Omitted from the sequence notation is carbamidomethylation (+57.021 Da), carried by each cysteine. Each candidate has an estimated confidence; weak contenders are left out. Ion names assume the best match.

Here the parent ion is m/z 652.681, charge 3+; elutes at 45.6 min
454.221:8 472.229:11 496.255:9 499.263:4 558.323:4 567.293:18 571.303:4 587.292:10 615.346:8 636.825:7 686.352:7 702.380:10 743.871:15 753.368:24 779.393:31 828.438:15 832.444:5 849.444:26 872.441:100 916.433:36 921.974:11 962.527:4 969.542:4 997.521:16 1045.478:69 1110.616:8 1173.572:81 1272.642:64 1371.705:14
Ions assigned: {"496.26": "y4", "567.29": "y5", "753.37": "y6", "916.43": "y7", "1045.48": "y8", "1173.57": "y9", "587.29": "y9²⁺", "1272.64": "y10", "636.83": "y10²⁺", "1371.71": "y11", "686.35": "y11²⁺", "743.87": "y12²⁺", "779.39": "y13²⁺", "872.44": "y15²⁺", "921.97": "y16²⁺"}
Peptide candidates:
* LVSVADVVKEYWATYGR: 99%
PTMs: none
Theoretical neutral mass: 1955.0153 Da
Explained intensity: 80%
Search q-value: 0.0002

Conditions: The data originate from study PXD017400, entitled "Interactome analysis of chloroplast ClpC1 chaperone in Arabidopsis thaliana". Organism: Arabidopsis thaliana. Sample conditions: material: rosette leaf, StrepTactin affinity eluate. Digestion enzyme: trypsin. Measurements were performed with Q Exactive as the instrument.